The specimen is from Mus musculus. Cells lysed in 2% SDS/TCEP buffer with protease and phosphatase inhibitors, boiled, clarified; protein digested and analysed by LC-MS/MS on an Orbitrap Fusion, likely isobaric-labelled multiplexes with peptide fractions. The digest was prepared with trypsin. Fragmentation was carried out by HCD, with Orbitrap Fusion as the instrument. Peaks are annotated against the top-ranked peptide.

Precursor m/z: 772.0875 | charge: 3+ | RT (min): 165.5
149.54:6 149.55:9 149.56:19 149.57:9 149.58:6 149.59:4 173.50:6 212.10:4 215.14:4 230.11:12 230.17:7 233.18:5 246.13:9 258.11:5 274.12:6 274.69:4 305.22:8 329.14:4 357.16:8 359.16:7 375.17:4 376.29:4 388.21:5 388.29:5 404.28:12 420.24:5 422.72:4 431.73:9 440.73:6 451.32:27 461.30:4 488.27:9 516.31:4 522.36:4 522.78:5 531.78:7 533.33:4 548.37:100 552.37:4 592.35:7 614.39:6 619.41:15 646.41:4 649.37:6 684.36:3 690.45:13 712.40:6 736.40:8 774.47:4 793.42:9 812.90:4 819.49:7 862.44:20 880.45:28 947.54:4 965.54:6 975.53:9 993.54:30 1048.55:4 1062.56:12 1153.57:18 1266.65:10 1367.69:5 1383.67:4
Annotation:
internal TQ-H2O	212.10
internal IT	215.14
internal TQ	230.11
internal IC[Carbamidomethyl]-CO	246.13
internal QE	258.11
internal IC[Carbamidomethyl]	274.12
y2++	274.69
tag ion	305.22
internal QEA	329.14
internal C[Carbamidomethyl]IT-H2O	357.16
internal TQE	359.16
internal C[Carbamidomethyl]IT	375.17
a1+	376.29
b1+	404.28
y1+	451.32
b2+	461.30
y2+	548.37
b3+	592.35
y3+	619.41
b4+	649.37
y4+	690.45
b5+	736.40
b6+	793.42
y5+	819.49
b7-H2O+	862.44
b7+	880.45
y6+	947.54
a8+	965.54
b8-H2O+	975.53
b8+	993.54
b9+	1153.57
b10+	1266.65
b11+	1367.69
Putative peptide: [TMTpro]-VGMGSGSIC[Carbamidomethyl]ITQEAAPK[TMTpro] [99%]
Calculated monoisotopic mass: 2313.2318 Da
Precursor mass error: +3.8 ppm
Intensity explained: 69%
Bond coverage: 16 of 16
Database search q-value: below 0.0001
Order not shown by the fragments: none